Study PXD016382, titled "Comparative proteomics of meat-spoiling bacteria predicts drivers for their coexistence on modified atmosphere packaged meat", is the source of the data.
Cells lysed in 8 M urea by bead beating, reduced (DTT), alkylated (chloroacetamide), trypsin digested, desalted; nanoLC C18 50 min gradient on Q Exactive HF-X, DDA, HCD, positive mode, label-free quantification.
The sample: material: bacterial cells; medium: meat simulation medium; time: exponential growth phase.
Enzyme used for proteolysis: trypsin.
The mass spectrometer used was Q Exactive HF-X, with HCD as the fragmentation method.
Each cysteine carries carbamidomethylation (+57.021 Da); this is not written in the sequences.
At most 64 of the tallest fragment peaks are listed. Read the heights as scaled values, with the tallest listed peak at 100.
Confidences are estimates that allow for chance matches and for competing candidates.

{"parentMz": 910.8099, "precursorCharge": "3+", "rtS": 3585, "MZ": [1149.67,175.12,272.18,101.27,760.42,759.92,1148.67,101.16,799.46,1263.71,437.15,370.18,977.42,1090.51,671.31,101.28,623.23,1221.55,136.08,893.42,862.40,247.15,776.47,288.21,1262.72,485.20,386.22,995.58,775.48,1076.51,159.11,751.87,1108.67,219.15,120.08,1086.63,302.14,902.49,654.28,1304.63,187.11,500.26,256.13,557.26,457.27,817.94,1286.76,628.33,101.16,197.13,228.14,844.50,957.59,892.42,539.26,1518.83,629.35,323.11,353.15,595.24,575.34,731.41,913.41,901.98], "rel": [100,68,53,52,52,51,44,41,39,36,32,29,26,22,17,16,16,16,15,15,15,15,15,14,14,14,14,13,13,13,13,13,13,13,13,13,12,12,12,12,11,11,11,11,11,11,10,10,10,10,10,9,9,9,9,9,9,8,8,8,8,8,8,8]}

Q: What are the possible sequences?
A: KCNLLGLPVITATQMLDSM[Oxidation]QNNPR
Probability correct: 0.99

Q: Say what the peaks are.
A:
175.12	y1
272.18	y2
386.22	y3
500.26	y4
628.33	y5
862.40	y7
977.42	y8
1090.51	y9
1221.55	y10
629.35	b5
799.46	b7
995.58	b9
1108.67	b10

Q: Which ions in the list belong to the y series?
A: y1, y2, y3, y4, y5, y7, y8, y9 and y10.